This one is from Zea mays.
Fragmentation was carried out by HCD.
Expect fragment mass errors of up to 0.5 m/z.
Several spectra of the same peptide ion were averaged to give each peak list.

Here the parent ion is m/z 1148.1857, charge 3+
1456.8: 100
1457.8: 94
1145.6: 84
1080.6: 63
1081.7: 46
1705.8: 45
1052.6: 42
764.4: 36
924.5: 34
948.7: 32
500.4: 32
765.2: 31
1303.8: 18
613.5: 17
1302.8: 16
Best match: VREDLYFQNYM[Oxidation]NDPNAPGGTPVM[Oxidation]QQSAPDR [toss-up, 60%]
Peak identities: 1456.8 y(14); 1457.8 y(14) isotope; 764.4 y(15)++; 948.7 y(8); 500.4 b(4); 613.5 b(5); 1302.8 y(12)